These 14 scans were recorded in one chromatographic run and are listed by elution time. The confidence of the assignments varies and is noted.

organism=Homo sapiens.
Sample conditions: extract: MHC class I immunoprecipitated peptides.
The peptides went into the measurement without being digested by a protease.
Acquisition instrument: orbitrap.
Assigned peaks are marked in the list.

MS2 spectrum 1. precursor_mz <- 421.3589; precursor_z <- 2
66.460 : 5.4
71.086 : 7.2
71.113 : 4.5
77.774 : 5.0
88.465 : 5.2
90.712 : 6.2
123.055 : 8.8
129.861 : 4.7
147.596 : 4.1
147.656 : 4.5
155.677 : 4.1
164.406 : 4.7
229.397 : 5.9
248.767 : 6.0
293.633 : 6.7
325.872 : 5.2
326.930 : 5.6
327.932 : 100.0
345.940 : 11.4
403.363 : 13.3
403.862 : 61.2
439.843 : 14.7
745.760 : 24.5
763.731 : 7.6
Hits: no peptide assigned

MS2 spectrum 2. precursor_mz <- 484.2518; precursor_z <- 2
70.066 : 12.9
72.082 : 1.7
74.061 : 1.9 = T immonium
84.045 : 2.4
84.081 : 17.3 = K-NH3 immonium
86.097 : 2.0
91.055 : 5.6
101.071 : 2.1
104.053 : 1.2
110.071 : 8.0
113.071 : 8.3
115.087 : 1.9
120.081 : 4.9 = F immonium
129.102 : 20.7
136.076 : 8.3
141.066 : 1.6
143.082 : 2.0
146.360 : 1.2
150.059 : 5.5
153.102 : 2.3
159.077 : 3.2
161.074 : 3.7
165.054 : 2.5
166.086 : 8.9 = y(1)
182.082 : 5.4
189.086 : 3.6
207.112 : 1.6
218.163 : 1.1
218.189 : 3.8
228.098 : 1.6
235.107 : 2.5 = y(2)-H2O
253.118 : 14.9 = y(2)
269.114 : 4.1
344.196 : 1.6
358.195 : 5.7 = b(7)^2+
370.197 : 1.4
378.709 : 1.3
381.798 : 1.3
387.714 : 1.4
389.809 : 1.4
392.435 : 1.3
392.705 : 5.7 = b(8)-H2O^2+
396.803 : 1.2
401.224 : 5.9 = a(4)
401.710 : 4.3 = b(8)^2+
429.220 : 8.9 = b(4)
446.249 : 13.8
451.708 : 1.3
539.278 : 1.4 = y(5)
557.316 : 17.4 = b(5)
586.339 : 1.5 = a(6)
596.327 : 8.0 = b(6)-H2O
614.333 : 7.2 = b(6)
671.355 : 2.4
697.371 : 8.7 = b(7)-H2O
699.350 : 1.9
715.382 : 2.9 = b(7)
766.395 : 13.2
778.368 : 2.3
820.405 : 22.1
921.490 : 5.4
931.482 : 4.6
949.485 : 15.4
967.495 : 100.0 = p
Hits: {"RSNAKGTSF": 0.85}
Organism: Homo sapiens

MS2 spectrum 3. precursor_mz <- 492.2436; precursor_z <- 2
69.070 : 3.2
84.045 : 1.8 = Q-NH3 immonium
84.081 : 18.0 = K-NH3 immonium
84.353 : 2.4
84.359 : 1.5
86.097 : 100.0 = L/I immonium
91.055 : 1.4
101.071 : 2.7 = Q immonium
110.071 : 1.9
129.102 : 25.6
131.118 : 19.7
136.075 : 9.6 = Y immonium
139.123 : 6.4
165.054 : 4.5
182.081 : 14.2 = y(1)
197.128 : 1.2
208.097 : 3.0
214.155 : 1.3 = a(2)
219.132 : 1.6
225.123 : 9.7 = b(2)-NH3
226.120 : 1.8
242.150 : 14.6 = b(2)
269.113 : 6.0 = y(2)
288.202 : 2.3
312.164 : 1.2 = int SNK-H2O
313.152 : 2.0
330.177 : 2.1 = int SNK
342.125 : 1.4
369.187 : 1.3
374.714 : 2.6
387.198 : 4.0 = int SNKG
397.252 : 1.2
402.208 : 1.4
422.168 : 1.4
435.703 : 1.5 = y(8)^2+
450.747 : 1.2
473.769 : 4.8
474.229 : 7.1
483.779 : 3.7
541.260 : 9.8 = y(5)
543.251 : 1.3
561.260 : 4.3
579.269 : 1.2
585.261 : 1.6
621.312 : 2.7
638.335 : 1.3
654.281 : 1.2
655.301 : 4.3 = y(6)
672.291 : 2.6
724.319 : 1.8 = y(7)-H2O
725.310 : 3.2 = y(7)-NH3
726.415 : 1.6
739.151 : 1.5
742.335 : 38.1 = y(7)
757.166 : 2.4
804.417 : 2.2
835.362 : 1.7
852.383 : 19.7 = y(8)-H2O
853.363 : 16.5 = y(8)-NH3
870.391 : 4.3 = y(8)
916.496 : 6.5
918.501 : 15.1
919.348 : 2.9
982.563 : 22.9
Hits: {"IQSNKGSSY": 0.98}
Organism: Homo sapiens

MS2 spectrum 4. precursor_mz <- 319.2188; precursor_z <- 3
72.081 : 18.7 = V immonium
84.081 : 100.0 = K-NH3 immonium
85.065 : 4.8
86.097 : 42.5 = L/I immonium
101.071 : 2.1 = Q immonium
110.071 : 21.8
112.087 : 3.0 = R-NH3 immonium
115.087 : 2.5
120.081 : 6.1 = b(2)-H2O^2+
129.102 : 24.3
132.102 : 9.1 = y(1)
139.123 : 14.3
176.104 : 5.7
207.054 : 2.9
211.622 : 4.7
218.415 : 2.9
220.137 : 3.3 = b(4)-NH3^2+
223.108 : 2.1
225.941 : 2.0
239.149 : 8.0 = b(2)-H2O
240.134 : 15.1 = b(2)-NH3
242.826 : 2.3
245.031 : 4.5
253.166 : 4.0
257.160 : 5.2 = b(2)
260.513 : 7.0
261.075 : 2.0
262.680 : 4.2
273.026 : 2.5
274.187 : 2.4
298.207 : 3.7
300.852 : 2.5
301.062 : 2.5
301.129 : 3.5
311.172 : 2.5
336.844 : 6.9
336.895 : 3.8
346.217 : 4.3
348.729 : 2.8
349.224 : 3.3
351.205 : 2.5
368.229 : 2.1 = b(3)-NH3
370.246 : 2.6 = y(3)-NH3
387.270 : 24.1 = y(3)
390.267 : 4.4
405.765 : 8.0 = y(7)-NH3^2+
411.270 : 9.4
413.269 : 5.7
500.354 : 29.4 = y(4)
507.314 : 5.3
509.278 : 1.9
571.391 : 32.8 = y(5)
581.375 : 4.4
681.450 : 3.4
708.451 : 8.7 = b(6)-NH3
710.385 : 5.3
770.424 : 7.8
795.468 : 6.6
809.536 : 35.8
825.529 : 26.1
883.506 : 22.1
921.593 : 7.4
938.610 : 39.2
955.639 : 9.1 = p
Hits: {"KQKALRVL": 0.98}
Organism: Homo sapiens

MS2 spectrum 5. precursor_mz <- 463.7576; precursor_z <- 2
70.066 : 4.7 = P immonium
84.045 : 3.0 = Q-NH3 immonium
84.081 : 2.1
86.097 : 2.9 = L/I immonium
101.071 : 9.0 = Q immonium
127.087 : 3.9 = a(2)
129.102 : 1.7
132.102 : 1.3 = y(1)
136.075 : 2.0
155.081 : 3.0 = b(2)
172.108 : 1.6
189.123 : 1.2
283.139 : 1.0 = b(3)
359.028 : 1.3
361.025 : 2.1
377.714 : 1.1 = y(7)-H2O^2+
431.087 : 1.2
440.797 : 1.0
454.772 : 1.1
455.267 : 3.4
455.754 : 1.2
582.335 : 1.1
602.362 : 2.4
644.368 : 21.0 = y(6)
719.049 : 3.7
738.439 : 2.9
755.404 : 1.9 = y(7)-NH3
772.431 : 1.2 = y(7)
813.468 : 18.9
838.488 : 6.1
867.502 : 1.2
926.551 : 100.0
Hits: {"GPQPTRSAL": 0.65}

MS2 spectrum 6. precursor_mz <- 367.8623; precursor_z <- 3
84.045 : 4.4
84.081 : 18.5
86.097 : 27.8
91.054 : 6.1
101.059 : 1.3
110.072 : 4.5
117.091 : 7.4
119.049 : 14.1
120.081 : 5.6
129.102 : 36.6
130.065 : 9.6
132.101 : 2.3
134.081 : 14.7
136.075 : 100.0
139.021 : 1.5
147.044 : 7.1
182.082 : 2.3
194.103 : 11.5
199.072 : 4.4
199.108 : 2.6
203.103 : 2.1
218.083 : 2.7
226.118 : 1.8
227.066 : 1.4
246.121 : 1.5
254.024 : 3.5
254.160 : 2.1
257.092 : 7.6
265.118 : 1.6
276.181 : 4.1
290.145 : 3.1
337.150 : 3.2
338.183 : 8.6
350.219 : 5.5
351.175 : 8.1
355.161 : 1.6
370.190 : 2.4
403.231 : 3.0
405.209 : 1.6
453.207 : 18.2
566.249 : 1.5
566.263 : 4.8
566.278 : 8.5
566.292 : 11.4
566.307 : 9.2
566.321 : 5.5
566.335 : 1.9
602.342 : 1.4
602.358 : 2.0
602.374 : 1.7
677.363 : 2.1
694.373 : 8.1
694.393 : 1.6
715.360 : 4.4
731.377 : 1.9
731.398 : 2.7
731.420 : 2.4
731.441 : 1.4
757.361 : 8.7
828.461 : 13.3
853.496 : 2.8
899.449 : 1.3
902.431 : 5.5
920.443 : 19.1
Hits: unknown

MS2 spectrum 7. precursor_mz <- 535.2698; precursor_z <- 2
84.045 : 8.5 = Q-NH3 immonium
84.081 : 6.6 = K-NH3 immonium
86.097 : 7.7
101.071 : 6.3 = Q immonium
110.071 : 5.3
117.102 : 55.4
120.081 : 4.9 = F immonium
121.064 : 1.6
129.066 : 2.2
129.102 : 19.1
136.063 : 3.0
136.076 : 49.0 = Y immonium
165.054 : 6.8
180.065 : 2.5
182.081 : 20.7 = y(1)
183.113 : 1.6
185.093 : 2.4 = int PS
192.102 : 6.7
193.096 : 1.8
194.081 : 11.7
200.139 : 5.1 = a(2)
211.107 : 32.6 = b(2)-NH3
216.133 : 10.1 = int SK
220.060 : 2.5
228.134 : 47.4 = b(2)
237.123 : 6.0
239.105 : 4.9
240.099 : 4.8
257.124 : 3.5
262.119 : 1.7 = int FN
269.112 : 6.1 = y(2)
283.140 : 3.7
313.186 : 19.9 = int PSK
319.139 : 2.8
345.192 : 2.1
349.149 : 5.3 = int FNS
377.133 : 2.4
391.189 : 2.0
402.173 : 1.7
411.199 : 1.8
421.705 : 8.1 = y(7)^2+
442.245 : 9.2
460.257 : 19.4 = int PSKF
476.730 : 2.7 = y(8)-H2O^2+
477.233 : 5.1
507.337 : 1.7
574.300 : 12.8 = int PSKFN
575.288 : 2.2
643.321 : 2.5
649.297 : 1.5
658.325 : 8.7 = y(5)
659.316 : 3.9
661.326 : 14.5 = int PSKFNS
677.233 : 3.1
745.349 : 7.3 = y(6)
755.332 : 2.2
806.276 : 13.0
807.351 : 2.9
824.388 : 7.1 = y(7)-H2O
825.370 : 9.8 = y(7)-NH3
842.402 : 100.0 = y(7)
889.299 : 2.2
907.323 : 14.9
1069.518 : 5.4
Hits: {"VQPSKFNSY": 0.95}
Organism: Homo sapiens

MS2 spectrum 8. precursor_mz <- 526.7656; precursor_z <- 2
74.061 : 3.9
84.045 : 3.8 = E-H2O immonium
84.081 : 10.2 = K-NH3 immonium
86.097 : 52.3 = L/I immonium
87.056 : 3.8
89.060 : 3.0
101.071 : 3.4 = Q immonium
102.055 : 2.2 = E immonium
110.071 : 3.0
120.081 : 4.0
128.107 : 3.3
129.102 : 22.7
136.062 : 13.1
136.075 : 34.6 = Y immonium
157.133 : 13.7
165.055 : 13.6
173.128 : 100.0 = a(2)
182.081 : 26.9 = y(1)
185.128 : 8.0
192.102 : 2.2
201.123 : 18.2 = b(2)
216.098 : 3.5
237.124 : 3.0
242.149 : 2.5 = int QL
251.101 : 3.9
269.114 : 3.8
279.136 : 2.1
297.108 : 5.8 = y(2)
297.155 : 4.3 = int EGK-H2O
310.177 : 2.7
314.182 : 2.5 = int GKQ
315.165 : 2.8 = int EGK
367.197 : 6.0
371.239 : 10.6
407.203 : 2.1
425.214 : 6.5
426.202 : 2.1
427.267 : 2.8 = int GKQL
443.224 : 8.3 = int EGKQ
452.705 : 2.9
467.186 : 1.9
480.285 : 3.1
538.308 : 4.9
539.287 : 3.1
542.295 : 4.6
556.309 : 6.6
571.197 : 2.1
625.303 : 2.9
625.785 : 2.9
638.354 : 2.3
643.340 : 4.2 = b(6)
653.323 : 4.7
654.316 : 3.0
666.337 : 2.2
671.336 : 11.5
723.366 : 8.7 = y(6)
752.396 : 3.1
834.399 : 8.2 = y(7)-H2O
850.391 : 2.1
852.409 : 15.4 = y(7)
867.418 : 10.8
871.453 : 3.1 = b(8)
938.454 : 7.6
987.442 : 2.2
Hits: {"SIEGKQLDY": 0.98}
Organism: Homo sapiens

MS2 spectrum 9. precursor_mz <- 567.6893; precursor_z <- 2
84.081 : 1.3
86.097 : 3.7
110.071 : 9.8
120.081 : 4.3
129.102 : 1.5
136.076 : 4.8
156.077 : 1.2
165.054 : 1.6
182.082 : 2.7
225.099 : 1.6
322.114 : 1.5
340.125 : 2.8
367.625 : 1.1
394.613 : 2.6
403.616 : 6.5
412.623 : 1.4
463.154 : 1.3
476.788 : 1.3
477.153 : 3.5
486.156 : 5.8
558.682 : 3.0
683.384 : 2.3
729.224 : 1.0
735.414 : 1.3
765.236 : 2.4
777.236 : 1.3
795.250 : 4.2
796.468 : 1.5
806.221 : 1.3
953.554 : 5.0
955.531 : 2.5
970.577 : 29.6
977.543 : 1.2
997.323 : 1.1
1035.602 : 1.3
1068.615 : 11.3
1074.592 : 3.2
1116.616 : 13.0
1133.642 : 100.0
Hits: none found

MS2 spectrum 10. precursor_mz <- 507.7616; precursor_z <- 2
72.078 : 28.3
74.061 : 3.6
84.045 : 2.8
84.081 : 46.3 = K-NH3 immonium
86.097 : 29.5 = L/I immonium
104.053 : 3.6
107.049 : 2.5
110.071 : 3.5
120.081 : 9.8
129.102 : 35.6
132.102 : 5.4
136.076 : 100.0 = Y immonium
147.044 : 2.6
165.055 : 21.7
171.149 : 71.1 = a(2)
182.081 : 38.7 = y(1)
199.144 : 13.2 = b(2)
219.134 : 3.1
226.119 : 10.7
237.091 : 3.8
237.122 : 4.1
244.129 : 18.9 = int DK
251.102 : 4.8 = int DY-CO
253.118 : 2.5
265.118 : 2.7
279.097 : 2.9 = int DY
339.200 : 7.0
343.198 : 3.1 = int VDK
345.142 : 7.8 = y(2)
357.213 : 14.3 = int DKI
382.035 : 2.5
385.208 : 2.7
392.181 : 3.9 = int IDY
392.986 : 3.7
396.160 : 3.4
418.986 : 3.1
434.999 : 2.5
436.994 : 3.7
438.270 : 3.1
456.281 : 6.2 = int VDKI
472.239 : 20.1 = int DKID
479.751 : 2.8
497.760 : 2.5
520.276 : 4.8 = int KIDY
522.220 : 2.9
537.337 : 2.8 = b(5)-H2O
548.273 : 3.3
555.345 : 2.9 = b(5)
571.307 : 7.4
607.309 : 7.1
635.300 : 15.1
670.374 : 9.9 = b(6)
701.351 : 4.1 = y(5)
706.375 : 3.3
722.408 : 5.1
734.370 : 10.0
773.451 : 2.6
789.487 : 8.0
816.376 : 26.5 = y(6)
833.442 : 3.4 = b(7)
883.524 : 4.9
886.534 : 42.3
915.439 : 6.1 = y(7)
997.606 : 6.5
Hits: {"VVDKIDYY": 0.95}
Organism: Homo sapiens

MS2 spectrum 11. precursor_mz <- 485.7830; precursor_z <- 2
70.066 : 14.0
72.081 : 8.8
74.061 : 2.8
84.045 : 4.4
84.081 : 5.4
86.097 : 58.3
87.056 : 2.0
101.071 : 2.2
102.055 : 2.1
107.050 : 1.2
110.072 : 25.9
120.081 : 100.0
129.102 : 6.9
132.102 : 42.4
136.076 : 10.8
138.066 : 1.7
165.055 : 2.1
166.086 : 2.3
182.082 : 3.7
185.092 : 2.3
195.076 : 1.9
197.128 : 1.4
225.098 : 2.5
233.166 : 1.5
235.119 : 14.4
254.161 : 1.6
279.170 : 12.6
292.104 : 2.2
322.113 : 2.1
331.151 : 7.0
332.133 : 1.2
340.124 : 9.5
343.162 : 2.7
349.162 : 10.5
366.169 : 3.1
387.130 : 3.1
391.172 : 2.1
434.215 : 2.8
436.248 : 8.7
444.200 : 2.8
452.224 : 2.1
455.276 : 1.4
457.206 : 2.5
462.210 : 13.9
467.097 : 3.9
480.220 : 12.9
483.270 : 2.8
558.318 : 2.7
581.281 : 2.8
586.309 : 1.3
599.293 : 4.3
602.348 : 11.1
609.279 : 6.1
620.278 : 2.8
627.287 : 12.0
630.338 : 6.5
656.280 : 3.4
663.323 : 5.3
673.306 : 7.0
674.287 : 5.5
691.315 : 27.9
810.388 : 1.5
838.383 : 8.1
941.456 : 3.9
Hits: no peptide assigned

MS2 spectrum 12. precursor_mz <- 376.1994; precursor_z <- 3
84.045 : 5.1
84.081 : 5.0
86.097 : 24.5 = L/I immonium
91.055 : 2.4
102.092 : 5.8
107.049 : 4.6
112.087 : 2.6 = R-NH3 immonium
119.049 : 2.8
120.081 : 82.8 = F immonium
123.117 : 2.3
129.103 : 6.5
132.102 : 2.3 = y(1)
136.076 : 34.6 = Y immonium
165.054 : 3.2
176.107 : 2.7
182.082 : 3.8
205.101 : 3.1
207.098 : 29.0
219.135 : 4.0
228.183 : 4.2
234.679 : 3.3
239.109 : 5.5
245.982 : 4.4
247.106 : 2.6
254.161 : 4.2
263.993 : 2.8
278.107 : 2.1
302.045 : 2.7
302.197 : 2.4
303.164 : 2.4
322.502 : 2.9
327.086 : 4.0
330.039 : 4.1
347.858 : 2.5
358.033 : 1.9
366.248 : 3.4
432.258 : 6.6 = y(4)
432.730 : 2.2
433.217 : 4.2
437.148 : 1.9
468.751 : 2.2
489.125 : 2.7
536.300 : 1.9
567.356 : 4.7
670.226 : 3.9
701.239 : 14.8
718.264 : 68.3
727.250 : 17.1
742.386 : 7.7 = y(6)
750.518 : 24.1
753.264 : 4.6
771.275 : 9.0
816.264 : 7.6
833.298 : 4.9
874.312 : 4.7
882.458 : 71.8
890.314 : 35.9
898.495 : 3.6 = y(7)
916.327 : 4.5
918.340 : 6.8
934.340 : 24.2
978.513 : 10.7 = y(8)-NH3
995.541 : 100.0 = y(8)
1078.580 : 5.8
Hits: {"MPRFYGSRL": 0.75}

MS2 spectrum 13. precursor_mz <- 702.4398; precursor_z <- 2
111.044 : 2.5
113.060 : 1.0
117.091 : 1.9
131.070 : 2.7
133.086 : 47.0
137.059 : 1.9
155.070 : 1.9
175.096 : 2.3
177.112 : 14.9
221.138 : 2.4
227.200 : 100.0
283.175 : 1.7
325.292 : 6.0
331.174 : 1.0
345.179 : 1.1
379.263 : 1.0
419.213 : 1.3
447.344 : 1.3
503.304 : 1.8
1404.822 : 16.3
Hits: unassigned

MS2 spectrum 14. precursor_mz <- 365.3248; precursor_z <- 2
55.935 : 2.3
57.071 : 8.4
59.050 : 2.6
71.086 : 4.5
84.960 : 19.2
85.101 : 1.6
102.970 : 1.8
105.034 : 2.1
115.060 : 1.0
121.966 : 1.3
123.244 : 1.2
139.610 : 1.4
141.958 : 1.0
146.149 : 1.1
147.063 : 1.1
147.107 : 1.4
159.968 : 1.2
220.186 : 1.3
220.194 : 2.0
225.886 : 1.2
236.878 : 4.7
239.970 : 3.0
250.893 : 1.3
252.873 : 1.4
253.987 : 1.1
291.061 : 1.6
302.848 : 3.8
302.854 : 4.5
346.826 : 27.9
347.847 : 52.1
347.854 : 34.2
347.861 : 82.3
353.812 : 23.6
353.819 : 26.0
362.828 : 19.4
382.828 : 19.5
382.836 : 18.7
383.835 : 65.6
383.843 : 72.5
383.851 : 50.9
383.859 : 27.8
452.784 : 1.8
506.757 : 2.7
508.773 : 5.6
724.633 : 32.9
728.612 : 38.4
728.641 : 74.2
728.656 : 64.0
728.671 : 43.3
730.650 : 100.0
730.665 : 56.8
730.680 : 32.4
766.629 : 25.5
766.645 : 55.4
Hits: unknown